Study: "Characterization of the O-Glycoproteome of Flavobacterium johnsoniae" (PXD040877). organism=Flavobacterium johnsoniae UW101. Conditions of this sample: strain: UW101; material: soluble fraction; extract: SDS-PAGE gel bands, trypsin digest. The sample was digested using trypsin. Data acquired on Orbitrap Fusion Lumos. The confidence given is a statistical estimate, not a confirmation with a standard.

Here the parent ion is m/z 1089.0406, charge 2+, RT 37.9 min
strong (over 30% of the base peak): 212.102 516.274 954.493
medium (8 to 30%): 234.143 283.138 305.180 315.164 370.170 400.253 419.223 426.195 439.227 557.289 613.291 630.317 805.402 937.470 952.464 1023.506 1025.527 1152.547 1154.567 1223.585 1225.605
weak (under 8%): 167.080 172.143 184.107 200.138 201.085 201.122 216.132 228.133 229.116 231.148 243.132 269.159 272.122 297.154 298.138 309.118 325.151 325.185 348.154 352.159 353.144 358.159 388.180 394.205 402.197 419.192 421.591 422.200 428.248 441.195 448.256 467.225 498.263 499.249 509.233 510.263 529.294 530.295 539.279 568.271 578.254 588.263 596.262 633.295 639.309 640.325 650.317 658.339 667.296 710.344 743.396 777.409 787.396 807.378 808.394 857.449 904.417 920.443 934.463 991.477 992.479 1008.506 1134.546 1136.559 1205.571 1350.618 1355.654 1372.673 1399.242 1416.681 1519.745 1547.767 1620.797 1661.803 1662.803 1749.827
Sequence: KADLETFFAEAPNLNPNASK
How sure: 99%
PTMs: none
Precursor mass error: -6.2 ppm
Explained intensity: 85%
Taxon: Flavobacterium johnsoniae
Precursor neutral mass: 2176.067 Da
Residues whose order the peaks leave open: K1-A2, S19-K20
Ion assignments: 172.143 a2; 184.107 int(PN-CO); 200.138 b2; 201.085 int(AE); 201.122 int(DL-CO); 212.102 int(PN); 216.132 y2-H2O; 228.133 int(NL); 229.116 int(DL); 234.143 y2; 243.132 int(LE); 272.122 int(AEA); 283.138 int(APN); 297.154 b3-H2O; 298.138 b3-NH3; 305.180 y3; 315.164 b3; 325.185 int(PNL); 348.154 int(FAE); 358.159 int(DLE); 370.170 int(PNAS); 400.253 a4; 402.197 y4-NH3; 419.192 int(FAEA); 419.223 y4; 428.248 b4; 439.227 int(PNLN); 467.225 int(TFFA); 498.263 y5-H2O; 499.249 y5-NH3; 516.274 y5; 529.294 a5; 539.279 b5-H2O; 557.289 b5; 568.271 b10-NH3++; 613.291 y6-NH3; 630.317 y6; 640.325 b6-H2O; 650.317 int(PNLNPN); 658.339 b6; 743.396 y7; 777.409 a7; 787.396 b7-H2O; 805.402 b7; 857.449 y8; 934.463 b8-H2O; 937.470 y9-NH3; 952.464 b8; 954.493 y9; 1008.506 y10-NH3; 1023.506 b9; 1025.527 y10; 1134.546 b10-H2O; 1136.559 y11-H2O; 1152.547 b10; 1154.567 y11; 1205.571 b11-H2O; 1223.585 b11; 1225.605 y12; 1355.654 y13-NH3; 1372.673 y13; 1416.681 b13-H2O; 1519.745 y14; 1547.767 b14; 1620.797 y15; 1661.803 b15; 1662.803 b15 13C; 1749.827 y16